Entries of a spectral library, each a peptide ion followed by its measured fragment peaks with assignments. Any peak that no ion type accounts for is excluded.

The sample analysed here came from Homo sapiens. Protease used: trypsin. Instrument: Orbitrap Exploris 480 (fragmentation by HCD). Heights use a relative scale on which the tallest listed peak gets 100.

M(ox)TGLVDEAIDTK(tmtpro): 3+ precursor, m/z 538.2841
143.118|6 [internal GL-CO] / 157.133|12 [internal AI-CO] / 171.112|6 [internal GL] / 185.092|4 [b2-CH4SO+] / 185.128|3 [internal AI] /
189.087|13 [internal DT-CO] / 199.071|4 [internal DT-H2O] / 201.086|3 [internal EA] / 201.123|7 [internal ID-CO] / 215.102|7 [internal VD] /
217.082|8 [internal DT] / 221.095|7 [a2+] / 229.118|14 [internal ID] / 231.079|6 [b2-H2O+] / 245.076|21 [internal DE] /
249.090|43 [b2+] / 254.149|5 [internal TGL-H2O] / 272.160|6 [internal TGL] / 276.687|3 [y2++] / 288.100|6 [b3-H2O+] /
305.214|23 [whole tag] / 306.111|13 [b3+] / 316.113|17 [internal DEA] / 325.195|6 [y3-H2O++] / 344.144|4 [internal VDE] /
355.196|3 [b4-CH4SO+] / 371.228|4 [internal TGLV] / 391.200|15 [a4+] / 401.184|6 [b4-H2O+] / 415.181|4 [internal VDEA] /
419.195|27 [b4+] / 451.319|93 [y1+] / 454.266|3 [b5-CH4SO+] / 490.268|5 [a5+] / 500.253|6 [b5-H2O+] /
518.263|10 [b5+] / 534.356|6 [y2-H2O+] / 552.366|73 [y2+] / 615.280|5 [b6-H2O+] / 633.290|17 [b6+] /
649.383|46 [y3-H2O+] / 667.393|100 [y3+] / 698.333|4 [b7-CH4SO+] / 744.321|5 [b7-H2O+] / 762.332|13 [b7+] /
762.466|9 [y4-H2O+] / 769.369|4 [b8-CH4SO+] / 780.477|6 [y4+] / 815.357|7 [b8-H2O+] / 833.369|5 [b8+] /
833.505|4 [y5-H2O+]
Reliability: 99%

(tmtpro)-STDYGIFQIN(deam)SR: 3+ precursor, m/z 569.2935
120.081|78 [imm. F] / 136.075|56 [imm. Y] / 175.119|17 [y1+] / 245.123|10 [y2-NH3+] / 262.151|64 [y2+] /
276.134|16 [internal FQ] / 305.214|9 [whole tag] / 360.152|7 [y3-NH3+] / 377.177|34 [y3+] / 392.245|7 [b1+] /
473.234|9 [y4-NH3+] / 490.261|26 [y4+] / 601.293|11 [y5-NH3+] / 608.320|48 [b3+] / 618.319|22 [y5+] /
765.387|55 [y6+] / 771.382|29 [b4+] / 828.403|100 [b5+] / 935.489|7 [y8+] / 941.489|10 [b6+]
Reliability: 99%

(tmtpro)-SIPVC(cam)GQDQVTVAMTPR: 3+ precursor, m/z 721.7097
158.092|2 [y1-NH3+] / 169.133|6 [internal PV-CO] / 173.128|4 [internal VT-CO] / 175.118|10 [y1+] / 183.112|2 [internal VT-H2O] /
186.087|8 [internal GQ] / 197.128|3 [internal PV] / 200.139|2 [internal QV-CO] / 201.123|4 [internal VT] / 218.059|6 [internal C(cam)G] /
228.134|2 [internal QV] / 244.092|10 [internal QD] / 255.145|13 [y2-NH3+] / 272.160|2 [internal TVA] / 272.171|15 [y2+] /
301.114|5 [internal GQD] / 305.214|5 [whole tag] / 346.117|10 [internal C(cam)GQ] / 356.192|2 [y3-NH3+] / 357.158|5 [internal PVC(cam)] /
373.218|11 [y3+] / 392.246|28 [b1+] / 461.144|10 [internal C(cam)GQD] / 477.334|12 [a2+] / 487.319|11 [b2-H2O+] /
504.259|9 [y4+] / 505.329|100 [b2+] / 542.237|3 [internal PVC(cam)GQ] / 575.295|27 [y5+] / 602.382|6 [b3+] /
614.309|2 [y11-H2O++] / 657.264|5 [internal PVC(cam)GQD] / 673.455|14 [a4+] / 674.364|18 [y6+] / 701.450|65 [b4+] /
757.400|2 [y7-H2O+] / 775.411|61 [y7+] / 833.486|4 [a5+] / 861.480|19 [b5+] / 874.479|33 [y8+] /
918.501|7 [b6+] / 984.527|2 [y9-H2O+] / 985.511|8 [y9-NH3+] / 1002.538|16 [y9+] / 1046.559|5 [b7+] /
1100.542|3 [y10-NH3+] / 1117.565|19 [y10+] / 1161.588|6 [b8+] / 1245.624|3 [y11+] / 1285.617|2 [y12-NH3+] /
1302.644|7 [y12+] / 1462.673|2 [y13+]
Reliability: 99%